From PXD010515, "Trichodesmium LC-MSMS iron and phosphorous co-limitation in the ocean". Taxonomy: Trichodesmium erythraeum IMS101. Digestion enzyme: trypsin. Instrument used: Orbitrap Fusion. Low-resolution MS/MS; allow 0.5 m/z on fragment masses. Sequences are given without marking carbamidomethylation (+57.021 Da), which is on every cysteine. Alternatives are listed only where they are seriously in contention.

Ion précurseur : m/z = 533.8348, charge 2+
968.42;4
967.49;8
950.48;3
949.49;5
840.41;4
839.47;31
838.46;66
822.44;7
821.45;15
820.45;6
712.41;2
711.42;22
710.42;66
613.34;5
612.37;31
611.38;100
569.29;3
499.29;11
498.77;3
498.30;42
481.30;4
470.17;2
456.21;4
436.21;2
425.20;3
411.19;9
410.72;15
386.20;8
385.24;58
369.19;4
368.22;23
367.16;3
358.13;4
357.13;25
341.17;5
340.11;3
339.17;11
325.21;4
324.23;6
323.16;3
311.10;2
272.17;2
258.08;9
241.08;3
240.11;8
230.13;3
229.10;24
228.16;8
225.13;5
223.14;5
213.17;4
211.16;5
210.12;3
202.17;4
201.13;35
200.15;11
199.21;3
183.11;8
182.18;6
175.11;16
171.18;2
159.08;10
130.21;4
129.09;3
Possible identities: {"VEQVLLPLR": "99%"}
PTMs: none; Formula: C49H87N13O13; Theoretical neutral mass: 1065.6546 Da; Explained intensity: 77%; Bond coverage: 7 of 8; Protein: Caffeoyl-CoA O-methyltransferase (Tery_2976, Q110E0); Species: Trichodesmium erythraeum; Measured neutral mass: 1065.655 Da; Residues whose order the peaks leave open: P7-L8
Peak labels: y5+ 611.38, y6+ 710.42, y7+ 838.46, y3+ 385.24, y4+ 498.30, a2+ 201.13, y7+ 13C 839.47, y5+ 13C 612.37, b3+ 357.13, b2+ 229.10, y3-NH3+ 368.22, y6+ 13C 711.42, y1+ 175.11, y7-NH3+ 821.45, b3-H2O+ 339.17, y3+ 13C 386.20, y8+ 967.49, y7-NH3+ 13C 822.44, y7-H2O+ 820.45, y8-H2O+ 949.49, b2-H2O+ 211.16, b4+ 456.21, y3-NH3+ 13C 369.19, b3+ 13C 358.13, y4-NH3+ 481.30, y8+ 13C 968.42, y3-H2O+ 367.16, b5+ 569.29